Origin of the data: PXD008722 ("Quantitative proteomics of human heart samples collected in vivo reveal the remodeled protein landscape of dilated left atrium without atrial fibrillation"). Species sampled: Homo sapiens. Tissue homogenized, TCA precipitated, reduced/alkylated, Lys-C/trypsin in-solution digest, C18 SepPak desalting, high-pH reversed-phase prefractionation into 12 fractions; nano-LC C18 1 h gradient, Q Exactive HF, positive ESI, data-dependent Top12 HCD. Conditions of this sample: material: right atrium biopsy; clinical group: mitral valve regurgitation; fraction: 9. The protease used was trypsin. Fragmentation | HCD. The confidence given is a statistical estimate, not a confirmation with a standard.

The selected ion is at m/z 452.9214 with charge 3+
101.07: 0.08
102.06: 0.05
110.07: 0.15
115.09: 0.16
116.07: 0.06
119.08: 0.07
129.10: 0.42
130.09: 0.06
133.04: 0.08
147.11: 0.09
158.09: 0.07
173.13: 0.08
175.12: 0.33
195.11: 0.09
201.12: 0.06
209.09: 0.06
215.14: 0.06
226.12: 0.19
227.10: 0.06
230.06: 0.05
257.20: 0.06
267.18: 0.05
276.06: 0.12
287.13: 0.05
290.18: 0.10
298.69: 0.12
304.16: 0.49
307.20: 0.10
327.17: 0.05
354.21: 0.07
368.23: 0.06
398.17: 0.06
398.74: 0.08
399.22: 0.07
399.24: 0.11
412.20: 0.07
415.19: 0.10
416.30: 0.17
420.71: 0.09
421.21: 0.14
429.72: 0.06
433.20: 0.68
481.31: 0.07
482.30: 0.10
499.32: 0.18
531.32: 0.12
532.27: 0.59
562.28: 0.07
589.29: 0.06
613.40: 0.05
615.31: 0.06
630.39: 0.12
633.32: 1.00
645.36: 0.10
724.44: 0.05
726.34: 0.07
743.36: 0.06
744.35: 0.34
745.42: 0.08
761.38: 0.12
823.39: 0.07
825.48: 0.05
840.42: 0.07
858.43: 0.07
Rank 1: KKLEPQTVEER - firm, 99%
Mods: none; Formula: C58H101N17O20; Mass error: +1.1 ppm; Explained intensity: 71%; Bond coverage: 8 of 10; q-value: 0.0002; Source protein: Obscurin (OBSCN, Q5VST9); Order taken from the database: L3-E4
Fragment ions: {"y1": 175.12, "y2": 304.16, "y3": 433.20, "y4": 532.27, "y5": 633.32, "y6": 761.38, "y7": 858.43, "y7++": 429.72, "b2": 257.20, "b2++": 129.10, "b4": 499.32, "b5++": 298.69, "b6": 724.44, "b7": 825.48, "y1-NH3": 158.09, "y2-NH3": 287.13, "y3-H2O": 415.19, "y5-H2O": 615.31, "y6-H2O": 743.36, "y6-NH3": 744.35, "y7-H2O": 840.42, "y7-H2O++": 420.71, "y7-NH3++": 421.21, "b4-H2O": 481.31, "b4-NH3": 482.30, "b5-NH3++": 290.18, "b6-NH3++": 354.21, "int. TV-CO": 173.13, "int. TV": 201.12, "int. EP-H2O": 209.09, "int. PQ": 226.12, "int. EP": 227.10, "int. PQT": 327.17, "imm Q": 101.07, "imm E": 102.06}